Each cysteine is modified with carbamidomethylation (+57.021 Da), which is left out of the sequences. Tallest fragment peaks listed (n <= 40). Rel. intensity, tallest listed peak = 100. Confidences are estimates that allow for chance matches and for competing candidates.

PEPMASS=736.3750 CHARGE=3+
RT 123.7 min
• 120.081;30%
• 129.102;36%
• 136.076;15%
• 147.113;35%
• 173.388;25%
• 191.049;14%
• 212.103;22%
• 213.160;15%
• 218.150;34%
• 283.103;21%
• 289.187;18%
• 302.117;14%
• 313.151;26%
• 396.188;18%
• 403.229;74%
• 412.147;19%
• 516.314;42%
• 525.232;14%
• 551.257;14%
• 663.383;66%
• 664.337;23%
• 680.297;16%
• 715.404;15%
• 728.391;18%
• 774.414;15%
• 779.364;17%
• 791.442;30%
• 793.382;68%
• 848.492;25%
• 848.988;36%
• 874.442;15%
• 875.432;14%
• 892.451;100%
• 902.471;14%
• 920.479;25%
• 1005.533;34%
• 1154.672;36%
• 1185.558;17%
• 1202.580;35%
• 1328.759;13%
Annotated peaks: y1+ +K (147.11) | y2+ +A (218.15) | y3+ +A (289.19) | y4+ +N (403.23) | y5+ +I (516.31) | y6+ +F (663.38) | y7+ +Q (791.44) | y8+ +E (920.48) | y11+ +E(-h2o)GN (1202.58) | b5+ (551.26) | b6+ +I (664.34) | b7+ +E (793.38) | b8+ +V (892.45) | b9+ +L (1005.53) | y1-H2O+ (129.10) | y7-NH3+ (774.41) | y8-H2O+ (902.47) | y11-NH3+ (1185.56) | b8-H2O+ (874.44) | b8-NH3+ (875.43) | int VL (213.16) | int E(-h2o)GN (283.10) | int LE(-h2o)GN (396.19) | int E(-h2o)GNE (412.15) | Imm-F (120.08)
Sequence: LGEHNIEVLE(-h2o)GNEQFINAAK
Estimated probability: 65%
Also possible: LGEHNIEVLEGNE(-h2o)QFINAAK (20%)
The peaks do not settle the modification site.
Observed mass: 2206.103 Da

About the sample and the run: Protein digestion was performed with trypsin. The peptide ions were fragmented by HCD; the mass spectrometer was Orbitrap Fusion.